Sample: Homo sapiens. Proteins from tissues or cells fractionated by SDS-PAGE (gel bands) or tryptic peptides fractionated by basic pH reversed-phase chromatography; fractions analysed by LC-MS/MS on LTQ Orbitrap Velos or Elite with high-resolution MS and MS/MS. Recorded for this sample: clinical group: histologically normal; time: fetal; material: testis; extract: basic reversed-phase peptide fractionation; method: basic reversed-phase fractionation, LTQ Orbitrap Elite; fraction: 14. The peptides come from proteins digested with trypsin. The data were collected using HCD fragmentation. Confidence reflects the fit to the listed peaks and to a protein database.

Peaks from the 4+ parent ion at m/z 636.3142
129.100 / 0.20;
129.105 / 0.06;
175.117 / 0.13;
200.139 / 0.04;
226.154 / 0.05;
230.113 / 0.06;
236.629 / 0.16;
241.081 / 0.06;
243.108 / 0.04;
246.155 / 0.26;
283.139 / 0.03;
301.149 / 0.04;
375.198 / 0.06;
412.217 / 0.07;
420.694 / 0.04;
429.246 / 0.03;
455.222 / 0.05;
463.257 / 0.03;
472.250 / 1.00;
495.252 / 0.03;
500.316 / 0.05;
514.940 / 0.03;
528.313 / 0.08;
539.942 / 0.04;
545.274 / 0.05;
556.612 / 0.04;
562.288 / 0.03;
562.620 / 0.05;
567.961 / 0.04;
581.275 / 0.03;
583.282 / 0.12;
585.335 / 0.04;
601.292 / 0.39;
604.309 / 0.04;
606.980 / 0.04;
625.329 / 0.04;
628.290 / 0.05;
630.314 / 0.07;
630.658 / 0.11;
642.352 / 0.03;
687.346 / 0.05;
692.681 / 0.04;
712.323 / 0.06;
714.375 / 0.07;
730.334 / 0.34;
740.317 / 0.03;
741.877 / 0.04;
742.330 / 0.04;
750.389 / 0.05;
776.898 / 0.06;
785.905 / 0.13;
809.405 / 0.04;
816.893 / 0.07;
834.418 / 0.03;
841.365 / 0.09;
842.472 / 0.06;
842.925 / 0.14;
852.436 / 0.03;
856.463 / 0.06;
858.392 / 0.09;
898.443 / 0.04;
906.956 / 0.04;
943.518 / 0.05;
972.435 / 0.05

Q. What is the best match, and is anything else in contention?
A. KATQVGEKTPKDESANQEEPEAR, probability 99%

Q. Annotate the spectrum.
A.
y1	175.117
y2	246.155
y3	375.198
y4	472.250
y4^2	236.629
y5	601.292
y5^2	301.149
y6	730.334
y7	858.392
y8	972.435
b2	200.139
b4	429.246
b5	528.313
b6	585.335
b7	714.375
b8	842.472
b9	943.518
b12^2	642.352
b14^2	750.389
b15^2	785.905
b16^2	842.925
b16^3	562.288
b17^2	906.956
y4-17	455.222
y5-18	583.282
y6-18	712.323
y7-17	841.365
y7-18^2	420.694
b4-17	412.217
b9-18^2	463.257
b14-17^2	741.877
b15-18^2	776.898
b16-17^2	834.418
b17-17^2	898.443
a5	500.316
internal PK	226.154
internal TQ	230.113
internal NQ	243.108
internal PKDESA	628.290
b16^3 isotope	562.620

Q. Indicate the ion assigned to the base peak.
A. Ion y4 is the peak at m/z 472.250: the last 4 residues (PEAR), charge 1+.

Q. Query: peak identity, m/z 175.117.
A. m/z 175.117 = y1; the last residue (R), charge 1+.

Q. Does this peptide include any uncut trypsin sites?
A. 3 in total, after K1, K8 and K11.

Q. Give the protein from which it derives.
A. Vasodilator-stimulated phosphoprotein (VASP, P50552), residues 276 to 298.